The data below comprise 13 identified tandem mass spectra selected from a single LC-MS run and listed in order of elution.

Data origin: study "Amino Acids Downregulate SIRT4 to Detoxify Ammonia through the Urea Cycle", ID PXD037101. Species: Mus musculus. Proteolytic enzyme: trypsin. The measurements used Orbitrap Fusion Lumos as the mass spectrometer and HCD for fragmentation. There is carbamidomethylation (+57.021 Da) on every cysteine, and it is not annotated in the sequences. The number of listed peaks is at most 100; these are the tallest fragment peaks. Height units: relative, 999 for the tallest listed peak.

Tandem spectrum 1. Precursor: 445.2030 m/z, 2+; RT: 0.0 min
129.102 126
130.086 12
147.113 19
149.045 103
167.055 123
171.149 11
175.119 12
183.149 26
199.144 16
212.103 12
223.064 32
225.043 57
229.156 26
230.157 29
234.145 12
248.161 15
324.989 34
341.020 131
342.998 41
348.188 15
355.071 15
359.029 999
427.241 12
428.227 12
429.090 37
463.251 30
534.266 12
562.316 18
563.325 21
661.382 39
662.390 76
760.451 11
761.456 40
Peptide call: M[Oxidation]AHWSNK (confidence 90%)
Peak assignments: y1-H2O at 129.102; y1 at 147.113; y3 at 348.188; y1-NH3 at 130.086; y4 at 534.266

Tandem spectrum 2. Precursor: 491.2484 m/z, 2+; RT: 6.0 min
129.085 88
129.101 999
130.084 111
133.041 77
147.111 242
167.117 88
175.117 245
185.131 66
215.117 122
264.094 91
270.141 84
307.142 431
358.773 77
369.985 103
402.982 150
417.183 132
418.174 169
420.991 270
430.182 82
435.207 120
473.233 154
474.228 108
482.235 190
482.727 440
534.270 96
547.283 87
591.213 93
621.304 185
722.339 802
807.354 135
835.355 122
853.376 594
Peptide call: KMTSVQCK (confidence 99%)
Peak assignments: y1-H2O at 129.101; y6 at 722.339; y7 at 853.376; prec-NH3++ at 482.727; y2 at 307.142; y1 at 147.111; prec-H2O++ at 482.235; y5 at 621.304; y3-NH3 at 418.174; y3 at 435.207; y1-NH3 at 130.084; y4 at 534.270; b5 at 547.283; immonium C(cam) at 133.041

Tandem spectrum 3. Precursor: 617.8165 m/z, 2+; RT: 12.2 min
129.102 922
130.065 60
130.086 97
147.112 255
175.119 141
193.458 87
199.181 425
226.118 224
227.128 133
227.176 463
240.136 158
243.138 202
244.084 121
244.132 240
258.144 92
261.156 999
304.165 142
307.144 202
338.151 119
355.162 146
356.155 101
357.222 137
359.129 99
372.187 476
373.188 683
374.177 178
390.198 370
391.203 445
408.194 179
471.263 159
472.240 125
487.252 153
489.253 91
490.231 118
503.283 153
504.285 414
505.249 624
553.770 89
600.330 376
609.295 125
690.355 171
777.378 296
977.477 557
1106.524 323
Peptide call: KESLSKEEER (confidence 99%)
Peak assignments: y8 at 977.477; y9 at 1106.524; y6 at 777.378; y5 at 690.355; b2-H2O at 240.136; y2 at 304.165; y1 at 175.119; prec-NH3++ at 609.295; b2 at 258.144; y8++ at 489.253; y9++ at 553.770

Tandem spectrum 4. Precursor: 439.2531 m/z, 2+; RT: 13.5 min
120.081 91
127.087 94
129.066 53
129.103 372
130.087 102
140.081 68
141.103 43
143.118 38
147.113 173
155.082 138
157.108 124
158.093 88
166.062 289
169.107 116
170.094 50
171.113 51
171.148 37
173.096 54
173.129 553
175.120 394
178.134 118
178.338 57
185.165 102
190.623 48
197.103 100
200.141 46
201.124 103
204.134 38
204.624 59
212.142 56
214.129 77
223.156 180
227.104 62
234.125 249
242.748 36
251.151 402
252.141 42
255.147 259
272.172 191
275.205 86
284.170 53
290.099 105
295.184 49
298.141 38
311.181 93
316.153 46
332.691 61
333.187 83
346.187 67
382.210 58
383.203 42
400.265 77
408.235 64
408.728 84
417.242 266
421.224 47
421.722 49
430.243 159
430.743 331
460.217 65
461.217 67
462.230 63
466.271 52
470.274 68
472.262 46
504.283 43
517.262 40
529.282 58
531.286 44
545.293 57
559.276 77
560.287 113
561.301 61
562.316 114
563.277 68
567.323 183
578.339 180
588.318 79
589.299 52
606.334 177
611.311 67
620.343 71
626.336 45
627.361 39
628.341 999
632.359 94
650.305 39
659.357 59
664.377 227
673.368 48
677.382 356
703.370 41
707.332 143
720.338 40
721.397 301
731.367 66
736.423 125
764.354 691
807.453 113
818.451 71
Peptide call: RGPPPTPR (confidence 99%)
Peak assignments: y1 at 175.120; prec-NH3++ at 430.743; y7 at 721.397; y2-NH3 at 255.147; y6 at 664.377; y2 at 272.172; y5 at 567.323; a6 at 578.339; b6 at 606.334; prec-H2O++ at 430.243; y1-H2O at 157.108; b2-NH3 at 197.103; b3 at 311.181; y1-NH3 at 158.093; b6-H2O at 588.318; b2 at 214.129; y4 at 470.274; b4 at 408.235; y6++ at 332.691; b4++ at 204.624; y5++ at 284.170; b6-NH3 at 589.299

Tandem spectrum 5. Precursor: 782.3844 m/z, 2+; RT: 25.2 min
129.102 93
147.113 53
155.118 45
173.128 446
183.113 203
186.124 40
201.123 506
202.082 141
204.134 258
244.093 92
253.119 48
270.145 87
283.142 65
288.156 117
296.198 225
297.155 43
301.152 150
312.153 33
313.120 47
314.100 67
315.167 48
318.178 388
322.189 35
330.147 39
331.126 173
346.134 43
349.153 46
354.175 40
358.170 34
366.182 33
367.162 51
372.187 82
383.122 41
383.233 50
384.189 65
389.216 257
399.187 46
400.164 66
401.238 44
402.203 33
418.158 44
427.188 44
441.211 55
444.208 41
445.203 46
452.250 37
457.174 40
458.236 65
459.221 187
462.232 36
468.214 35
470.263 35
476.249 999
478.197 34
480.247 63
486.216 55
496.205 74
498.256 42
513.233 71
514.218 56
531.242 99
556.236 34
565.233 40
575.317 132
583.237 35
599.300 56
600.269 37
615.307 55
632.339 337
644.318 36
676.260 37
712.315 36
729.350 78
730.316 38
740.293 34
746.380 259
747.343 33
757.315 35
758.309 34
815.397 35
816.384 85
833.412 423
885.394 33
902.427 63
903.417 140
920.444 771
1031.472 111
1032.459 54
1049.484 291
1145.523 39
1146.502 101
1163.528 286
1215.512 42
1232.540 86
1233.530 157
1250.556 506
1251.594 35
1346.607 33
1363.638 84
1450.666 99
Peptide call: ISLSNESSNGVSANGK (confidence 99%)
Peak assignments: y5 at 476.249; y10 at 920.444; b2 at 201.123; y13 at 1250.556; a2 at 173.128; y9 at 833.412; y3 at 318.178; y7 at 632.339; y11 at 1049.484; y12 at 1163.528; y8 at 746.380; y2 at 204.134; y4 at 389.216; b3-H2O at 296.198; b2-H2O at 183.113; y5-NH3 at 459.221; int(SNE) at 331.126; y13-NH3 at 1233.530; y3-NH3 at 301.152; int(SN) at 202.082; y10-NH3 at 903.417; y6 at 575.317; int(SLS) at 288.156; y11-H2O at 1031.472; y12-NH3 at 1146.502; y15 at 1450.666; y1-H2O at 129.102; int(NE) at 244.093; int(SLS-H2O) at 270.145; y13-H2O at 1232.540; y9-NH3 at 816.384; y14 at 1363.638; y4-NH3 at 372.187; y8-NH3 at 729.350; y5-H2O at 458.236; y10-H2O at 902.427; y7-NH3 at 615.307; y11-NH3 at 1032.459; y1 at 147.113; b4-H2O at 383.233; int(LSN) at 315.167; b4 at 401.238; int(SNES) at 418.158; int(LSN-H2O) at 297.155; int(SSNG) at 346.134; b5-NH3 at 498.256; int(LSNE) at 444.208; y2-H2O at 186.124; y12-H2O at 1145.523; b6 at 644.318; y9-H2O at 815.397; int(SNGV) at 358.170; y14-NH3 at 1346.607

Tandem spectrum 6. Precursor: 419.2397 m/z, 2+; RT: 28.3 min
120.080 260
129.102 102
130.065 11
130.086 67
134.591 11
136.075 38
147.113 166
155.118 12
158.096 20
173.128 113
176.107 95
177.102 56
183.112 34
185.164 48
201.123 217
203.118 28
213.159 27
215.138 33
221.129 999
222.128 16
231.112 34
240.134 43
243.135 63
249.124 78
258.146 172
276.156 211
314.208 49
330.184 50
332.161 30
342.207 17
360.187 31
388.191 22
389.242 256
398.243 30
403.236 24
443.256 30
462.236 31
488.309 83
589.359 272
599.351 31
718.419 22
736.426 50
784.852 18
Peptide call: TFTVIEK (confidence 99%)
Peak assignments: a2 at 221.129; y5 at 589.359; immonium F at 120.080; y3 at 389.242; int(TV) at 201.123; y2 at 276.156; y2-H2O at 258.146; y1 at 147.113; int(TV-CO) at 173.128; y1-H2O at 129.102; y4 at 488.309; b2 at 249.124; y1-NH3 at 130.086; int(IE) at 243.135; y6 at 736.426; int(TVI) at 314.208; int(VI-CO) at 185.164; b2-H2O at 231.112; int(TV-H2O) at 183.112; int(IE-CO) at 215.138; b3-H2O at 332.161; int(VI) at 213.159; y6-H2O at 718.419

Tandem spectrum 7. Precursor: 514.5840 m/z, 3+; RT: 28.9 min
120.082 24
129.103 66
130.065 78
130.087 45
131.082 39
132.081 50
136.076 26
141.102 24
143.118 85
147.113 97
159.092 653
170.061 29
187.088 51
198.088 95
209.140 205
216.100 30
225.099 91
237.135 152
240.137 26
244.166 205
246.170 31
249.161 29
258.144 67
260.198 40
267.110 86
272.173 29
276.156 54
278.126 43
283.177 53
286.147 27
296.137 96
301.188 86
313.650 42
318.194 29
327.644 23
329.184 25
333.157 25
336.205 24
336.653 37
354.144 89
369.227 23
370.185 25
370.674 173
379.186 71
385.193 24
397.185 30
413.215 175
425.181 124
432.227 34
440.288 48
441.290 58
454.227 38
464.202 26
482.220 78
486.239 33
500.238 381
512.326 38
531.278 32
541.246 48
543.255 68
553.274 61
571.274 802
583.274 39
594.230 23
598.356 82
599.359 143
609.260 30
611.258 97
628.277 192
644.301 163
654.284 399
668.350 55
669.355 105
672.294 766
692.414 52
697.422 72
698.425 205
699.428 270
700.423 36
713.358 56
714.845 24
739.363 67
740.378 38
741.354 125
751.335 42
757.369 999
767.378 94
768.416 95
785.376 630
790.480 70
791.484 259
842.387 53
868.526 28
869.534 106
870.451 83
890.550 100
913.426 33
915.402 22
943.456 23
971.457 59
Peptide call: [Acetyl]-ADRDATLWASHEK (confidence 99%)
Peak assignments: y6 at 757.369; y5 at 571.274; b6 at 672.294; immonium W at 159.092; b7 at 785.376; b6-H2O at 654.284; y4 at 500.238; y3 at 413.215; y6-NH3++ at 370.674; a6 at 644.301; int(ASHE) at 425.181; y1 at 147.113; int(ASH) at 296.137; b7-H2O at 767.378; int(SH) at 225.099; int(SHE) at 354.144; int(HE) at 267.110; y7 at 870.451; y6++ at 379.186; y6-H2O at 739.363; y2-H2O at 258.144; y1-H2O at 129.103; y5-H2O at 553.274; b8 at 971.457; y2 at 276.156; y1-NH3 at 130.087; int(ASH-H2O) at 278.126; b6++ at 336.653; b8++ at 486.239; y5++ at 286.147; y6-H2O++ at 370.185; y12++ at 714.845; b6-H2O++ at 327.644
Probably mixed in: GTGIVSAPVPK (2+, m/z 513.30): b3 at 216.100; y2 at 244.166; b4 at 329.184; y4 at 440.288; y6 at 598.356; y7 at 697.422

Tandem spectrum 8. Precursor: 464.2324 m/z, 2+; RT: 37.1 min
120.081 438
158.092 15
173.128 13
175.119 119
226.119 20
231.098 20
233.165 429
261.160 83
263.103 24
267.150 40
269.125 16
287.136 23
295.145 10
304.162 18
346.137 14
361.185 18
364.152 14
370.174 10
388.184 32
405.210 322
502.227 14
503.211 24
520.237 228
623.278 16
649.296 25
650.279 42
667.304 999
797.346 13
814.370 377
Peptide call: LFFDTER (confidence 99%)
Peak assignments: y5 at 667.304; immonium F at 120.081; a2 at 233.165; y6 at 814.370; y3 at 405.210; y4 at 520.237; y1 at 175.119; b2 at 261.160; y5-NH3 at 650.279; int(FF-CO) at 267.150; y3-NH3 at 388.184; y5-H2O at 649.296; y4-NH3 at 503.211; int(FD) at 263.103; y2-NH3 at 287.136; int(TE) at 231.098; y2 at 304.162; y1-NH3 at 158.092; y4-H2O at 502.227; int(FDT) at 364.152; int(FDT-H2O) at 346.137; y6-NH3 at 797.346; int(FF) at 295.145

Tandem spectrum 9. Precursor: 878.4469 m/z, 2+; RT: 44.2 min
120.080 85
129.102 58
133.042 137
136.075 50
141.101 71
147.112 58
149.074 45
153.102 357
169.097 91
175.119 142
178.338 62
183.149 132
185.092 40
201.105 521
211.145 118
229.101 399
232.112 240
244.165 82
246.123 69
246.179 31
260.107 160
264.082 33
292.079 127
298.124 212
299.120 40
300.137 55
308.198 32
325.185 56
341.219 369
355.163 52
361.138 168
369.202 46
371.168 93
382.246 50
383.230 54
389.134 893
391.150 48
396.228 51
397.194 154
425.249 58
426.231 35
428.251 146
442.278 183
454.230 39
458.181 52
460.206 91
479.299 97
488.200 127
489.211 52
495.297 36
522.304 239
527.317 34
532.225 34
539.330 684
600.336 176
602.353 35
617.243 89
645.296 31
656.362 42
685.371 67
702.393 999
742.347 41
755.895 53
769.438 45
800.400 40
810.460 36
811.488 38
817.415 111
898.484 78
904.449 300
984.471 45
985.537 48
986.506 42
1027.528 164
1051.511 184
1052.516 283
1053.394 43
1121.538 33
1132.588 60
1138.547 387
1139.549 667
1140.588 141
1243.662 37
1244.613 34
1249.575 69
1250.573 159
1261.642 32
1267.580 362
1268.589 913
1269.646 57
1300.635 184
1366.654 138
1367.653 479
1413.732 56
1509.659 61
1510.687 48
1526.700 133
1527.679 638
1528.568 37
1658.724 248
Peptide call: TGSPLCIEEIEVSPPK (confidence 90%)
Peak assignments: y3 at 341.219; y11 at 1300.635; y9 at 1027.528; y4 at 428.251; immonium C(cam) at 133.042; y2 at 244.165; y8 at 898.484; y1-H2O at 129.102; y1 at 147.112; y12 at 1413.732; y13++ at 755.895; y7 at 769.438; y6 at 656.362; y5 at 527.317

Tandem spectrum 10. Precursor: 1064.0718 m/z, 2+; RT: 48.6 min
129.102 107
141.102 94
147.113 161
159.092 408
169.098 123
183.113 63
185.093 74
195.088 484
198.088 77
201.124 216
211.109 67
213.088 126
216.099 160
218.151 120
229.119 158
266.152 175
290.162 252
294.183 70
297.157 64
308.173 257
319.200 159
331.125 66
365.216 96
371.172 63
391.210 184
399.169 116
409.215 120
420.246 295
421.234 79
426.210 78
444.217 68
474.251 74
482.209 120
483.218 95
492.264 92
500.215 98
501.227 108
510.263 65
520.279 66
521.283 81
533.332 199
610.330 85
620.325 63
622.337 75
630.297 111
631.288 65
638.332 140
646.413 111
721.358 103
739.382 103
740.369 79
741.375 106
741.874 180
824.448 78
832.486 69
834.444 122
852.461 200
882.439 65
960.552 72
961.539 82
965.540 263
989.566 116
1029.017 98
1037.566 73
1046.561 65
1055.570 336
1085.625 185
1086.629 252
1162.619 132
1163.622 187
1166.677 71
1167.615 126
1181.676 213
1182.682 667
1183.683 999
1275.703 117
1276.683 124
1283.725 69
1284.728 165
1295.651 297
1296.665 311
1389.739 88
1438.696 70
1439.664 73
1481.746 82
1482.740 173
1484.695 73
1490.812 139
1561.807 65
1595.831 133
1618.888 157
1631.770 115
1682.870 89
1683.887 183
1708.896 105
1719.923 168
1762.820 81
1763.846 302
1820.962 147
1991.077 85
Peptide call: HGLTTGATLISDQWLLTTAK (confidence 99%)
Peak assignments: b2 at 195.088; immonium W at 159.092; prec-NH3++ at 1055.570; b13 isotope at 1296.665; b13 at 1295.651; y4 at 420.246; b10 at 965.540; b3 at 308.173; b3-H2O at 290.162; y2-NH3 at 201.124; b9 at 852.461; y5 at 533.332; y10 isotope at 1163.622; b4-H2O at 391.210; b14++ isotope at 741.874; y1 at 147.113; y3 at 319.200; b7 at 638.332; y10 at 1162.619; b12 at 1167.615; b9-H2O at 834.444; b4 at 409.215; y2 at 218.151; y11 at 1275.703; y6 at 646.413; y1-H2O at 129.102; b14++ at 741.375; b8 at 739.382; b8-H2O at 721.358; b5-H2O at 492.264; a7 at 610.330; b14 at 1481.746; y8 at 960.552; y7 at 832.486; int(SDQ) at 331.125; b5 at 510.263; b7-H2O at 620.325

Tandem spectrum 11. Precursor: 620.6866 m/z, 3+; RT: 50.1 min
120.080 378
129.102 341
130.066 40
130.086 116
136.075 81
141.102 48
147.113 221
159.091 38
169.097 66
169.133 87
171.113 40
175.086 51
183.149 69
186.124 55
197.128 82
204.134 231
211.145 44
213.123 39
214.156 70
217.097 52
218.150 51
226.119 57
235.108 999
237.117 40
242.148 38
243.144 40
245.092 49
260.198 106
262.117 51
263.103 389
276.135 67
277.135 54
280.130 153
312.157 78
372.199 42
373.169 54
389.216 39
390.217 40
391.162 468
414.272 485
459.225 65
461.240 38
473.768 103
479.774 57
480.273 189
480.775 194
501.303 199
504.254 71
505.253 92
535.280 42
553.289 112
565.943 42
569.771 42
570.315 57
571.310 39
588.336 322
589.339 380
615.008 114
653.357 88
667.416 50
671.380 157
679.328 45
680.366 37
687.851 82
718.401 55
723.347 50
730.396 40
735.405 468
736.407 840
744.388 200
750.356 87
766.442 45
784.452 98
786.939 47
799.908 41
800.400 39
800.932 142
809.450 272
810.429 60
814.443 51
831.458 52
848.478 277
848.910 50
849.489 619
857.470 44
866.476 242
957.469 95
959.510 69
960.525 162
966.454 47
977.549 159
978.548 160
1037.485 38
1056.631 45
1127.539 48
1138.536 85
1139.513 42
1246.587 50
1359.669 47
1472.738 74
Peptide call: KNFEWVADRVELLLK (confidence 99%)
Peak assignments: immonium F at 120.080; y1-H2O at 129.102; b14-H2O++ at 848.478; y13++ at 809.450; y14++ at 866.476; y1 at 147.113; b12++ at 744.388; b13++ at 800.932; y1-NH3 at 130.086; prec-NH3+++ at 615.008; y2 at 260.198; b11++ at 687.851; b2-NH3 at 226.119; y9 at 1056.631; b11-NH3++ at 679.328; b14++ at 857.470; b3-H2O at 372.199; b3 at 390.217; b2 at 243.144; immonium W at 159.091
Probably mixed in: DFQLFSSPLGK (2+, m/z 619.82): y2 at 204.134; b2 at 263.103; b3 at 391.162; y4 at 414.272; y5 at 501.303; y6 at 588.336; y7 at 735.405

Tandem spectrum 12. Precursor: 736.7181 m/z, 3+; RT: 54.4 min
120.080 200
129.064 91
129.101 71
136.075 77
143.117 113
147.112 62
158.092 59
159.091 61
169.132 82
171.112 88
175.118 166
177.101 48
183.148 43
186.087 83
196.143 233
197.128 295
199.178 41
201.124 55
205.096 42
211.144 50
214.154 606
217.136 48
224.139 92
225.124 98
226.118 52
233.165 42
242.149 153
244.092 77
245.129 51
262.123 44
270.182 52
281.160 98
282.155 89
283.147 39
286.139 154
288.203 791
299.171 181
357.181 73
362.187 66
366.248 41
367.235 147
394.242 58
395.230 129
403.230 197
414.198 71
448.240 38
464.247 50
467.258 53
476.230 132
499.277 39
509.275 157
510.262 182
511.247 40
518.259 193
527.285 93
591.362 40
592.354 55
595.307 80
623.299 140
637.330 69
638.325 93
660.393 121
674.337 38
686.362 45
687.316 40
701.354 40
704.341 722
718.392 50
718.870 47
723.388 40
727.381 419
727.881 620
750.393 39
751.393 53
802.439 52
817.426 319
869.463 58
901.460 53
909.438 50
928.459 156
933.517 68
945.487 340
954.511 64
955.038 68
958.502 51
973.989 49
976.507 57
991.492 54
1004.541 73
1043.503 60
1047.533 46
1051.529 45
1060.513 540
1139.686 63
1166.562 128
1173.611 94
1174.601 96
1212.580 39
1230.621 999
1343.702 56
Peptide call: GFGFPQAGLVTEACITEVAIK (confidence 90%)
Peak assignments: immonium F at 120.080; y6 at 660.393; y9 at 1004.541; y1-H2O at 129.101; y8 at 933.517; y1 at 147.112; y8++ at 467.258; a2 at 177.101; b3 at 262.123; b2 at 205.096; b7-H2O at 687.316

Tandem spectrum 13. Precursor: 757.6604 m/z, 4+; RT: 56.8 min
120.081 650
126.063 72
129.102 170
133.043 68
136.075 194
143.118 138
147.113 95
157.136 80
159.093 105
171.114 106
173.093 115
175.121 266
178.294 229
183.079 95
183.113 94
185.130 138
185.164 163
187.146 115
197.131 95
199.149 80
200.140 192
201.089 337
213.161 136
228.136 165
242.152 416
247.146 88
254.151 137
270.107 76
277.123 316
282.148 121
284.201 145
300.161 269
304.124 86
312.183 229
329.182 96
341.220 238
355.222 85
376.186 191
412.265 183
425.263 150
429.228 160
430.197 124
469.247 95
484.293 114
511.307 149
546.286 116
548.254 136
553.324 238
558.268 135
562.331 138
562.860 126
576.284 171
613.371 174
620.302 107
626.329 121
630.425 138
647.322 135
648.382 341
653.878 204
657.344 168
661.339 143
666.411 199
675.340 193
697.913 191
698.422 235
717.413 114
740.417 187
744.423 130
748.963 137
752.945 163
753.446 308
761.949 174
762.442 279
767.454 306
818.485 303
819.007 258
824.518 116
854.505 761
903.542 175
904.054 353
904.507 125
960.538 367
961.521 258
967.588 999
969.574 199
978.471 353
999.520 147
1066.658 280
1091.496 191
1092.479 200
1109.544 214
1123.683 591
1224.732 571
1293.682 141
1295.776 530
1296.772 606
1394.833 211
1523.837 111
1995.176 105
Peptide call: EAVFEVSDTMIAVLQVATGVISTLQIHR (confidence 99%)
Peak assignments: y8 at 967.588; y7 at 854.505; immonium F at 120.081; y12 isotope at 1296.772; y10 at 1123.683; y11 at 1224.732; y12 at 1295.776; y12++ at 648.382; b2 at 201.089; y14-NH3++ at 753.446; y6 at 767.454; y15++ at 818.485; y9 at 1066.658; b3 at 300.161; y1 at 175.121; int(VLQ) at 341.220; y4 at 553.324; y2 at 312.183; y13 at 1394.833; y5 at 666.411; b6 at 675.340; y13++ at 697.913; b10-H2O at 1091.496; y17++ at 903.542; y14++ at 761.949; y14-H2O++ at 752.945; y3 at 425.263; int(IAV) at 284.201; y10++ at 562.331; b5-H2O at 558.268; b3-H2O at 282.148; a2 at 173.093; y8++ at 484.293; b2-H2O at 183.079